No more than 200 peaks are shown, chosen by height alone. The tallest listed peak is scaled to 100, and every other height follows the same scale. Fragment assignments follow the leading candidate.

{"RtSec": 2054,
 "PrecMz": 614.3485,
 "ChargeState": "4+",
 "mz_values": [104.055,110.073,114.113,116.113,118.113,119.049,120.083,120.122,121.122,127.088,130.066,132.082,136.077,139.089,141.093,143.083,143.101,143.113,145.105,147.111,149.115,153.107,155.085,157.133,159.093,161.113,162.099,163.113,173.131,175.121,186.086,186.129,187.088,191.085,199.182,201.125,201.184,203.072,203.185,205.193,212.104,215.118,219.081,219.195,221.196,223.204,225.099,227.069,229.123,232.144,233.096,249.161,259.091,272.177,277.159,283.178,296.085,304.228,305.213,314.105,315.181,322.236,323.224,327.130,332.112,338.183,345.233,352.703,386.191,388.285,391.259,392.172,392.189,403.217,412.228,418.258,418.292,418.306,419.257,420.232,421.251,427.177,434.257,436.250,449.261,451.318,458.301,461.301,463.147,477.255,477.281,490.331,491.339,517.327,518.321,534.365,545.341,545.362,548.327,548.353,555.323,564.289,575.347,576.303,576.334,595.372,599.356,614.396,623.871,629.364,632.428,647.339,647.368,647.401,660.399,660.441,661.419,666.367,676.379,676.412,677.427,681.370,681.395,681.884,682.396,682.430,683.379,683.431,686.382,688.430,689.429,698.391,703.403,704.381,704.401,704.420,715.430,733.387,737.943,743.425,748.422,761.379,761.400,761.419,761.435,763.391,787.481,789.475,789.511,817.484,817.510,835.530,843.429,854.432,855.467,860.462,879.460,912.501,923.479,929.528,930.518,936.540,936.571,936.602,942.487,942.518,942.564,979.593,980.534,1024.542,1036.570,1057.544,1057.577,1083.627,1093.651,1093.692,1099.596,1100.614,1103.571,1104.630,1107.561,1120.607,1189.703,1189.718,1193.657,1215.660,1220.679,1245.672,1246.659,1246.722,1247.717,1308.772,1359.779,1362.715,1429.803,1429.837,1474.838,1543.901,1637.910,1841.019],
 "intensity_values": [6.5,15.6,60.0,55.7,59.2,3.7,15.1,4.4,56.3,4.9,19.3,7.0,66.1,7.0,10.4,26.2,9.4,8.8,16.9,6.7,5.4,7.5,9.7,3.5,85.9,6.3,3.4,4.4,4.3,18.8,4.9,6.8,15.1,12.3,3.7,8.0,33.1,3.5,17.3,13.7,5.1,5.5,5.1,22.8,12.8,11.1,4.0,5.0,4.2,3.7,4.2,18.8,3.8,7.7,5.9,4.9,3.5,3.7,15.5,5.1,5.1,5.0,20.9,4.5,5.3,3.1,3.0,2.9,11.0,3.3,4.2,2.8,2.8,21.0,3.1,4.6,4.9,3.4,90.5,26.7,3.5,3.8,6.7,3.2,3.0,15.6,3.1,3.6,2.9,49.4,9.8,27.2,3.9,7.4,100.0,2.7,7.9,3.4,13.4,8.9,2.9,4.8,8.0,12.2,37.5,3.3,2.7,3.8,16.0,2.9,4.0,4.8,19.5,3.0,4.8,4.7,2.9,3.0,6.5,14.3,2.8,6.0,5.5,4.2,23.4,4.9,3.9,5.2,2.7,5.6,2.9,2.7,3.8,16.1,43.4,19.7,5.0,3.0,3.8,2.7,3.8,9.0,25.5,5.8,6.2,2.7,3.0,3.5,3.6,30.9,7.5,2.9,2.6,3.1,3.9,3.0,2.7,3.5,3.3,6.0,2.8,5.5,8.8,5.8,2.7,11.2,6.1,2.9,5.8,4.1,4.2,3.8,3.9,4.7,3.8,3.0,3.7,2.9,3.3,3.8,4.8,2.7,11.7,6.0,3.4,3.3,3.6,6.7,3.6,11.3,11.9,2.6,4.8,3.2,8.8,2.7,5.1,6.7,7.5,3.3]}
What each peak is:
  175.121 y1
  403.217 y3
  418.258 y4^2
  936.571 y5
  1189.703 y8
  1246.722 y9
  623.871 y9^2
  681.370 y10^2
  1474.838 y11
  1637.910 y12
  419.257 b1
  518.321 b2
  704.401 b3
  817.484 b4
  980.534 b5
  1093.651 b6
  1362.715 b9
  386.191 y3-17
  686.382 b3-18
  391.259 a1
  490.331 a2
  676.412 a3
  212.104 GPG internal
  327.130 DGPG internal
  104.055 Imm-M
  136.077 Imm-Y
  159.093 Imm-W
  305.213 whole tag
  114.113 reporter
  116.113 reporter
  118.113 reporter
  120.122 reporter
  121.122 reporter
  1247.717 y9 M+1
Sequence: [+304.2054]-NVWIYLDGPGVTK[+304.2054]PMR (99%)
Theoretical neutral mass: 2453.3714 Da | Backbone bonds with an ion: 13 of 15 | Precursor neutral mass: 2453.365 Da

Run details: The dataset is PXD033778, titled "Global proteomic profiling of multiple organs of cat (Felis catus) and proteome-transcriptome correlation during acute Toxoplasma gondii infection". Sampled organism(s): Felis catus. The sample: time: 7 days post-infection. The proteins underwent trypsin digestion. Measured on TripleTOF 5600.